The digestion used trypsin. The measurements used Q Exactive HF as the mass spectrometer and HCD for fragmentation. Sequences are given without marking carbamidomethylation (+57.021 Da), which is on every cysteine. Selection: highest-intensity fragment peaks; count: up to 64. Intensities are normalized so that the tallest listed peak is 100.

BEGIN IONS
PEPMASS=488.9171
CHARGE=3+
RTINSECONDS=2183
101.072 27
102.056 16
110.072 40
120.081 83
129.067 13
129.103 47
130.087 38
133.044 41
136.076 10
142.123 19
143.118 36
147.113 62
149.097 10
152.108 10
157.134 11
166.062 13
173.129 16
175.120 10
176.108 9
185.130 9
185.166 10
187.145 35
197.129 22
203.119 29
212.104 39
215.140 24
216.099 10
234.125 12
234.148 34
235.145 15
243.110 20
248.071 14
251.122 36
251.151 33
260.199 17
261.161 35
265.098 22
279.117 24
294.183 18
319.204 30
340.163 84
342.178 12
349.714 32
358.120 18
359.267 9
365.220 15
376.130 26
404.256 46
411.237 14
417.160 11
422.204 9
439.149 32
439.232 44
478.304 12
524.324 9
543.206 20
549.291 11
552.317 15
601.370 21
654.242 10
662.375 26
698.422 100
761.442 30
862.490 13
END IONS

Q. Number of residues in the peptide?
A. It has 12 residues.

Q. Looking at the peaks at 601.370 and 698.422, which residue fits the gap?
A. The observed gap, 97.052, agrees with the residue mass of proline (P), 97.053.

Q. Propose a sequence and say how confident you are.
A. FMCSQLPNQVLK
Confidence: 99%

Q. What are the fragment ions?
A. Q immonium at 101.072 | F immonium at 120.081 | y1-H2O at 129.103 | y1-NH3 at 130.087 | C(cam) immonium at 133.044 | y1 at 147.113 | a2 at 251.122 | y2 at 260.199 | b2 at 279.117 | internal-PNQ at 340.163 | internal-NQV at 342.178 | y6²⁺ at 349.714 | internal-CSQ-H2O at 358.120 | y3 at 359.267 | internal-CSQ at 376.130 | b3 at 439.149 | internal-PNQV at 439.232 | internal-PNQVL at 552.317 | y5 at 601.370 | b5 at 654.242 | y6 at 698.422

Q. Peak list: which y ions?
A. y1, y2, y3, y5 and y6.

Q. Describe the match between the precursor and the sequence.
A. Calculated m/z 488.9161 implies an error of +2.0 ppm.